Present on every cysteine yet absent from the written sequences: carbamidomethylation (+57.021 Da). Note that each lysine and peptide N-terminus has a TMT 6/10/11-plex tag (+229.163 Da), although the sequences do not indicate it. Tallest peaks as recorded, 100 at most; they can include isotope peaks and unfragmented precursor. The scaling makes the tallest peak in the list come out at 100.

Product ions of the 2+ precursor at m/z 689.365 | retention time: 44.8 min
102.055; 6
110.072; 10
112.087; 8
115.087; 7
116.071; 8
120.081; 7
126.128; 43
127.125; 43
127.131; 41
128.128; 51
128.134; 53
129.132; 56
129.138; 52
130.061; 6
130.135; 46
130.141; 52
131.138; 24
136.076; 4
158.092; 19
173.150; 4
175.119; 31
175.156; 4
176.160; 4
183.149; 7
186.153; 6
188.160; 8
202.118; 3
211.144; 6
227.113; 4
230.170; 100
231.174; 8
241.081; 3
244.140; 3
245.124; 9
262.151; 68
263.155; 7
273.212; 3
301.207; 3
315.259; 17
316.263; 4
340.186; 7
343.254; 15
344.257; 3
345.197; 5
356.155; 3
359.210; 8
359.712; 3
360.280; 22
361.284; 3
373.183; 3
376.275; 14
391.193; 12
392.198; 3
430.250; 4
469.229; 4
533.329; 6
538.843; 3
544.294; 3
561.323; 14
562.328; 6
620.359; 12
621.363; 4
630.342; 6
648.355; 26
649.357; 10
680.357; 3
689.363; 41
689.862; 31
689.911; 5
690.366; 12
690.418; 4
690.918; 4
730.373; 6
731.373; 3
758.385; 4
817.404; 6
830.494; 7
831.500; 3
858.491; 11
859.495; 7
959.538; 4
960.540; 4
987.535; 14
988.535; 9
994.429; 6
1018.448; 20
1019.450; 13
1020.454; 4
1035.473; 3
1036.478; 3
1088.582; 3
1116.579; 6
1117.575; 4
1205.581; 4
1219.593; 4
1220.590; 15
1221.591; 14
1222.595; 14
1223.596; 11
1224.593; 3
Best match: IW[Dioxidation]SPLEESR [90%]
Formula: C58[13C]4H97N14[15N]O20
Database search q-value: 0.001
Source protein: DDB1- and CUL4-associated factor 6 (Dcaf6, Q9DC22)
Precursor neutral mass: 1376.715 Da
Order not shown by the fragments: P4-L5
Explained peaks:
y1: 175.119
y2: 262.151
y3: 391.193
y6: 730.373
y7: 817.404
y8: 1035.473
b1: 343.254
b2: 561.323
b3: 648.355
b5: 858.491
b6: 987.535
b7: 1116.579
y1-17: 158.092
y2-18: 244.140
y2-17: 245.124
y3-18: 373.183
y8-17: 1018.448
b3-18: 630.342
a1: 315.259
a2: 533.329
a3: 620.359
a5: 830.494
a6: 959.538
a7: 1088.582
p-18^2: 680.357
p^2: 689.363
internal PL-28: 183.149
internal PL: 211.144
internal PLE: 340.186
internal PLEE: 469.229
Imm-E: 102.055
Imm-R-17: 112.087
cleaved tag: 230.170
reporter: 126.128
reporter: 127.125
reporter: 127.131
reporter: 128.128
reporter: 128.134
reporter: 129.132
reporter: 129.138
reporter: 130.135
reporter: 130.141
reporter: 131.138
cleaved tag isotope: 231.174
y2 isotope: 263.155
a1 isotope: 316.263
b1 isotope: 344.257
y3 isotope: 392.198
b2 isotope: 562.328
a3 isotope: 621.363
b3 isotope: 649.357
p^2 isotope: 689.862
p^2 2nd isotope: 690.366
y6 isotope: 731.373
a5 isotope: 831.500
b5 isotope: 859.495
a6 isotope: 960.540
b6 isotope: 988.535
y8-17 isotope: 1019.450
y8-17 2nd isotope: 1020.454
y8 isotope: 1036.478
b7 isotope: 1117.575

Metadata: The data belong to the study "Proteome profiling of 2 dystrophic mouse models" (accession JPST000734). The sample is from Mus musculus. Sample details: strain: C57BL/6 background; material: tibialis anterior muscle; health: mixed: healthy and Duchenne muscular dystrophy models; multiplexed genotypes: wild type, mdx, mdx52 (3 mice each); fraction: IEF fraction 50. The proteins were cleaved with trypsin. Run on Q Exactive, fragmented with HCD.